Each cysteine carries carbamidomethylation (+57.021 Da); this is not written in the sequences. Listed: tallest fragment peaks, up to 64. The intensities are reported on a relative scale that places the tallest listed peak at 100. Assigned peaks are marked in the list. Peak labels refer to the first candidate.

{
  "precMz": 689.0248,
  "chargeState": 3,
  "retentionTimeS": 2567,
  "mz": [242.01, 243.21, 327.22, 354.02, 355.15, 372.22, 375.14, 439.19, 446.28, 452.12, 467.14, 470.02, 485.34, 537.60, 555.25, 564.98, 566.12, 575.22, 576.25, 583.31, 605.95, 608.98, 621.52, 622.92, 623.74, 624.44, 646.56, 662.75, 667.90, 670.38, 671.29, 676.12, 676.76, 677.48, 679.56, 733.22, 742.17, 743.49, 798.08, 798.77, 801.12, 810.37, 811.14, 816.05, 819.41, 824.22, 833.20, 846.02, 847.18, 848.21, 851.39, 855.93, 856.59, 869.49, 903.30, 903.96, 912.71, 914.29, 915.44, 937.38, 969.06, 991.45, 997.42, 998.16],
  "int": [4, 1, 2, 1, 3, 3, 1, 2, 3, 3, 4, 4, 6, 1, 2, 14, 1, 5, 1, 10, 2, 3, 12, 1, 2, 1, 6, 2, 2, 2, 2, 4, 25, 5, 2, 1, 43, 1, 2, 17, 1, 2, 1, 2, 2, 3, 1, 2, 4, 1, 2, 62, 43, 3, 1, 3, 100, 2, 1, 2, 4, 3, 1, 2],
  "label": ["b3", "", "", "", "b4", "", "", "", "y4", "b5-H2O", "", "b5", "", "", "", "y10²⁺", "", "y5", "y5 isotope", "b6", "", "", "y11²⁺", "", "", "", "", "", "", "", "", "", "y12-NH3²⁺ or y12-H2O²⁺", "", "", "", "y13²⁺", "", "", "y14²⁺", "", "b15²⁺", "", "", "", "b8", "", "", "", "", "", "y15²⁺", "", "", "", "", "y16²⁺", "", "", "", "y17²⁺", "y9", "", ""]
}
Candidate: AGIIDLIQLHGDEDEATVR
Confidence in the match: 0.99
Modified residues: none | Chemical formula: C88H145N25O32 | Mass error: +1.8 ppm | Intensity explained: 70% | Measured neutral mass: 2064.053 Da | Order not fixed by the main ion series: A1-G2, I7-Q8, G11-D14, A16-R19

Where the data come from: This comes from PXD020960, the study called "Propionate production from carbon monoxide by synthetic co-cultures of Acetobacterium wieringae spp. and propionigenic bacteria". Species in the dataset: Acetobacterium wieringae and Anaerotignum neopropionicum DSM 3847. The study asks how a synthetic co-culture of the carboxydotrophic acetogen Acetobacterium wieringae strain JM and the propionigenic Anaerotignum neopropionicum converts carbon monoxide into propionate. Co-cultures grown on CO with acetate were sampled for proteomics at the acetogenic phase (day 4) and at later propionigenic phases (days 11 and 15); gel lanes were cut into slices and measured separately. Conditions of this sample: strain: Acetobacterium wieringae strain JM + Anaerotignum neopropionicum DSM 3847; material: cell pellet; treatment: carbon monoxide with 20 mM acetate; medium: basal medium with 1 mM formate, 0.1 g/L yeast extract, 20 mM acetate, CO/N2/CO2 (50:30:20) headspace; time: day 15; extract: SDS lysate, in-gel trypsin digest; fraction: gel slice 1. The enzyme used for digestion was trypsin. Mass spectrometer: LTQ Orbitrap. Fragmentation method: CID. The fragment scans are low resolution (about ±0.5 m/z).